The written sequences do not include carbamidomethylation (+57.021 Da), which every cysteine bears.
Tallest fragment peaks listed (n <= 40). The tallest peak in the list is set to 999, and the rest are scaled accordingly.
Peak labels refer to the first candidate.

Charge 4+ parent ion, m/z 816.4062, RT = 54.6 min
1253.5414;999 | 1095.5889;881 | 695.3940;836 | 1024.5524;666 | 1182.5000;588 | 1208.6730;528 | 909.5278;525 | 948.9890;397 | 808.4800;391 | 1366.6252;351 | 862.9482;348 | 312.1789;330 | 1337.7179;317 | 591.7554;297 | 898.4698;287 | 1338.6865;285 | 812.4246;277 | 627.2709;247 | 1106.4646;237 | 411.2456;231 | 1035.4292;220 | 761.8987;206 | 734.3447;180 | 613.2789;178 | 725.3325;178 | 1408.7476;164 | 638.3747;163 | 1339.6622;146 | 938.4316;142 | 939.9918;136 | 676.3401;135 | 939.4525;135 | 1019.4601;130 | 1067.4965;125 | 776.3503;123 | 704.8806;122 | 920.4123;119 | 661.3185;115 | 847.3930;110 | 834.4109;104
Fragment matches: 312.1789 y2+; 411.2456 y3+; 638.3747 y5+; 695.3940 y6+; 808.4800 y7+; 909.5278 y8+; 1024.5524 y9+; 1095.5889 y10+; 1208.6730 y11+; 1337.7179 y12+; 1408.7476 y13+; 704.8806 y13++; 761.8987 y14++; 812.4246 y15++; 862.9482 y16++; 898.4698 y17++; 948.9890 y18++; 676.3401 b6+; 938.4316 b8+; 1182.5000 b10+; 591.7554 b10++; 1253.5414 b11+; 627.2709 b11++; 1366.6252 b12+; 734.3447 b13++; 939.9918 y18-H2O++; 920.4123 b8-H2O+; 725.3325 b13-H2O++; 1019.4601 b19-NH3++
Likeliest peptide: FGSDLRFDEDALTATTNAELADTLGNLVHR (0.99)
Calculated mass: 3261.5902 Da; Precursor error: +1.7 ppm; Share of listed intensity explained: 85%; Bond coverage: 20 of 29; Source protein: methionine--tRNA ligase (TGGT1_289300, S7VYI1); Neutral mass: 3261.596 Da; Stretches of unproven order: F1-R6, F7-D8, E9-D10, N26-L27, H29-R30

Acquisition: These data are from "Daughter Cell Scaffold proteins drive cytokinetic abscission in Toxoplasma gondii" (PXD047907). Organism: Toxoplasma gondii GT1. Sample details: material: tachyzoites. Protein cleavage by trypsin. Spectrometer: Q Exactive.